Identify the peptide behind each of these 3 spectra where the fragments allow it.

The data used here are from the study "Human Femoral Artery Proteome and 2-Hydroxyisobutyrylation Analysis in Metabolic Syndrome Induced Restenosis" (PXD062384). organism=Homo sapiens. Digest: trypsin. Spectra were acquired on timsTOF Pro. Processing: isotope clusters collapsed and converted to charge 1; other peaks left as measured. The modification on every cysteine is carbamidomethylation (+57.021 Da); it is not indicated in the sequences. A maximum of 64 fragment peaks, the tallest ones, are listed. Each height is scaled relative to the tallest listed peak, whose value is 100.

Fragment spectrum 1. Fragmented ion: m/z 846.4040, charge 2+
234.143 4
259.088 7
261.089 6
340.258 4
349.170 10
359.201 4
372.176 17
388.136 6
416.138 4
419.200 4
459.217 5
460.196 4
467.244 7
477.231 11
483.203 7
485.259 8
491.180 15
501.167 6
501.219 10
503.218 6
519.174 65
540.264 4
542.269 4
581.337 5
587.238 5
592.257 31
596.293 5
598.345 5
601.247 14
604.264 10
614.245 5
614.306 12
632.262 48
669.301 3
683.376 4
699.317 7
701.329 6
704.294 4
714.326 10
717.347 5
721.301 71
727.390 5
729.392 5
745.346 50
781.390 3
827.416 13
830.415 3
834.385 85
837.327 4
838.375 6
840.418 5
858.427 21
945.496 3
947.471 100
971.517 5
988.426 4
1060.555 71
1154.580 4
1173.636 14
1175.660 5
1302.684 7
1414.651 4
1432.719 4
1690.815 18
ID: MEEEILLLEDQN[Deamidated]SK 95%
Peak identities: y2 234.14 | b2 261.09 | internal ILL 340.26 | y3 349.17 | internal EEI 372.18 | internal EEE 388.14 | y4-H2O 459.22 | y4 477.23 | internal EEIL 485.26 | a4 491.18 | b4-H2O 501.17 | internal EEEI 501.22 | b4 519.17 | y5 592.26 | a5 604.26 | b5-H2O 614.25 | b5 632.26 | a6 717.35 | y6 721.30 | b6 745.35 | y7 834.39 | b7-H2O 840.42 | b7 858.43 | y8 947.47 | b8 971.52 | y9 1060.56 | y10 1173.64 | y11 1302.68

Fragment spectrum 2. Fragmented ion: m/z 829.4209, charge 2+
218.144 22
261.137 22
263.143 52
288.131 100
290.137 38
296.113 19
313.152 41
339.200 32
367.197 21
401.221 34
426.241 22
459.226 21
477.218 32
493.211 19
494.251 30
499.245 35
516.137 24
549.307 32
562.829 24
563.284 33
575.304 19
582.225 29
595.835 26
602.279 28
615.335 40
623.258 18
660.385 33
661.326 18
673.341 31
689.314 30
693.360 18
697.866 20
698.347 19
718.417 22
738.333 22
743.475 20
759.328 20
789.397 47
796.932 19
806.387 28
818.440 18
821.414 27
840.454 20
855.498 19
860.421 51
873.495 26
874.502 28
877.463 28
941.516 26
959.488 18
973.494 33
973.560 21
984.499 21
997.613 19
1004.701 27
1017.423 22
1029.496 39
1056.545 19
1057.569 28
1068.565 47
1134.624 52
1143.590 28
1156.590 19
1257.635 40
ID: [Delta:H(2)C(2)]-NFINSPVAQADWAAK 85%
Peak identities: b2 288.13 | b3 401.22 | y11-H2O++ 563.28 | y6 661.33 | y7 789.40 | y8 860.42 | y9 959.49 | y10 1056.55 | b10 1068.57 | y11 1143.59 | y12 1257.64

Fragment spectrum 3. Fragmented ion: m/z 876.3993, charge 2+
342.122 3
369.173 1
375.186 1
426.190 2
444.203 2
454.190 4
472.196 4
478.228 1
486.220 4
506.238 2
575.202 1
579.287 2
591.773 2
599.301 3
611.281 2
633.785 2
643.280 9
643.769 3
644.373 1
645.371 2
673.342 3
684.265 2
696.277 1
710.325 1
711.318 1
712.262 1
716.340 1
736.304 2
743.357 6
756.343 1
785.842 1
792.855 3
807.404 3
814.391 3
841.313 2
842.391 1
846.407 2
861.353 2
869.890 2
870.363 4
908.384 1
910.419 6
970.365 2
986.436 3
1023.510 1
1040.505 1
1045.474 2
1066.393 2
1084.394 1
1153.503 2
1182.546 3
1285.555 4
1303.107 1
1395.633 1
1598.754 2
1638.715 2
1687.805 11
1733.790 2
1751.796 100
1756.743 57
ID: LQDEIQN[Deamidated]M[Oxidation]KEEMAR 40% / LQDEIQ[Deamidated]NM[Oxidation]KEEMAR 30%
Too few site-determining ions to place the modification firmly.
Peak identities under the best match: b4 486.22 | y4 506.24 | b5 599.30 | y10++ 633.79 | b6-NH3 710.33 | a7 814.39 | b7 842.39 | y7 910.42 | y9 1153.50 | y11 1395.63 | y13 1638.72 | prec 1751.80